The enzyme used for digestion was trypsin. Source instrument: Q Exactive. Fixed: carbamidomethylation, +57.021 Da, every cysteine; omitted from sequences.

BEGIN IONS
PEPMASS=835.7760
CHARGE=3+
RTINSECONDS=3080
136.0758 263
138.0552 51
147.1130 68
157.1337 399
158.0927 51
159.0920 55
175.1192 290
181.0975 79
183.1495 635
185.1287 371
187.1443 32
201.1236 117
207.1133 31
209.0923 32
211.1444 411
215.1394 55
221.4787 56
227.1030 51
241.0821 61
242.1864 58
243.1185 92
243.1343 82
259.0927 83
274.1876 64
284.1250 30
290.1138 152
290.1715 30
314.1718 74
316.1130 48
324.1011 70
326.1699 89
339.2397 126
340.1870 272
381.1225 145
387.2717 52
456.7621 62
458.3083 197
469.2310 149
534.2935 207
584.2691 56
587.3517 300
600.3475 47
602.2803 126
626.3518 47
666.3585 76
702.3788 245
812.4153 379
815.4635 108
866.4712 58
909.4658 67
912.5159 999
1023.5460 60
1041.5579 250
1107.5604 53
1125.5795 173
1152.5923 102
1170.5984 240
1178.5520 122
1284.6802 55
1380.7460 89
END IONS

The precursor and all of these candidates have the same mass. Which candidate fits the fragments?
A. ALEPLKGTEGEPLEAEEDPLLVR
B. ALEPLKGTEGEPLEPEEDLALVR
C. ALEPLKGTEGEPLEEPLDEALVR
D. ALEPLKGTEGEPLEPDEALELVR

C = ALEPLKGTEGEPLEEPLDEALVR.

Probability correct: 0.99
What each peak is: a2 at 157.1337, y1-17 at 158.0927, y1 at 175.1192, int. PL-28 at 183.1495, b2 at 185.1287, int. EP-18 at 209.0923, int. PL at 211.1444, int. LE-28 at 215.1394, int. EP at 227.1030, int. EE-18 at 241.0821, int. LK at 242.1864, int. LE at 243.1343, int. EE at 259.0927, y2 at 274.1876, int. GEP at 284.1250, b3 at 314.1718, int. EGE at 316.1130, int. PLD at 326.1699, int. PLK at 339.2397, int. LEP at 340.1870, y3 at 387.2717, y8^2+ at 456.7621, y4 at 458.3083, int. EPLE at 469.2310, y5 at 587.3517, int. PLKGTE at 626.3518, y6 at 702.3788, y7 at 815.4635, y8 at 912.5159, y9-18 at 1023.5460, y9 at 1041.5579, b11-18 at 1107.5604, b11 at 1125.5795, y10-18 at 1152.5923, y10 at 1170.5984, y12 at 1380.7460